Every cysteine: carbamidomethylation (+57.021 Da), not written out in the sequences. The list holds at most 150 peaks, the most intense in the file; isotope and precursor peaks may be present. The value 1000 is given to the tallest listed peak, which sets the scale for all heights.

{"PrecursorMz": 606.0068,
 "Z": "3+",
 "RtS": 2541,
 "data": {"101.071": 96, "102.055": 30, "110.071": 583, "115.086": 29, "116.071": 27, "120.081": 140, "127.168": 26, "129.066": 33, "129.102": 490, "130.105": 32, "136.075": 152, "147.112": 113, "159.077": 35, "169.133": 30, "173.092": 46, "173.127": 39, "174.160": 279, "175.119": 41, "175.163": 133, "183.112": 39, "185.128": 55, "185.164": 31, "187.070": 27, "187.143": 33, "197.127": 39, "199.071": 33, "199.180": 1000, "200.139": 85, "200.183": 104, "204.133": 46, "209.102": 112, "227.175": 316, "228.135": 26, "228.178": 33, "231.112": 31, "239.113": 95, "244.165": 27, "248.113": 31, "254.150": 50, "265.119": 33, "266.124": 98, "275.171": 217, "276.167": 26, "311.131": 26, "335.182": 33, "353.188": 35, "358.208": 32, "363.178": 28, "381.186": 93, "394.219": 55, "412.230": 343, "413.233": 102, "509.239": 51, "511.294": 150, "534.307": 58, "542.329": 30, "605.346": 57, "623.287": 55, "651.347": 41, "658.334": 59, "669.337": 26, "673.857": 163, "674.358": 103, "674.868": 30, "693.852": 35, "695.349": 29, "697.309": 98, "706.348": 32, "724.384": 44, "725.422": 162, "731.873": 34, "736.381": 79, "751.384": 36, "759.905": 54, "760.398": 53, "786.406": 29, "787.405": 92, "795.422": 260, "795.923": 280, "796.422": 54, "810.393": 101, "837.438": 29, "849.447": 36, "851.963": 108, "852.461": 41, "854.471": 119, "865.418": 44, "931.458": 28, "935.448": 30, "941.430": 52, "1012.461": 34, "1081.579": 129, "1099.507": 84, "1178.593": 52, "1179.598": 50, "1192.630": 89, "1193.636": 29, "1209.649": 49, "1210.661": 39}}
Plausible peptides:
#1 IIAATHQNLETLVHAGK	99%
Formula: C80H134N24O24; Monoisotopic mass: 1815.0003 Da; Precursor error: -0.9 ppm
Fragment matches: immonium Q at 101.07, immonium E at 102.06, immonium H at 110.07, internal AG at 129.07, y1-18 at 129.10, y1-18+i at 130.11, y1 at 147.11, internal AT at 173.09, internal IA at 185.13, a2 at 199.18, internal NL-28 at 200.14, a2+i at 200.18, y2 at 204.13, internal HA at 209.10, b2 at 227.18, internal NL at 228.14, b2+i at 228.18, internal TH at 239.11, internal HQ at 266.12, y3 at 275.17, internal AATH at 381.19, y4-18 at 394.22, y4 at 412.23, y4+i at 413.23, y5 at 511.29, y12^2 at 673.86, y12^2+i at 674.36, y13^2 at 724.38, y7 at 725.42, y14-17^2 at 751.38, y14^2 at 759.91, y15-18^2 at 786.41, y15^2 at 795.42, y15^2+i at 795.92, y15^2+2i at 796.42, y8-17 at 837.44, b8 at 849.45, y16^2 at 851.96, y16^2+i at 852.46, y8 at 854.47, b11 at 1192.63, b11+i at 1193.64, y11 at 1209.65, y11+i at 1210.66

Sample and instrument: Proteins were digested with trypsin. The instrument was Q Exactive.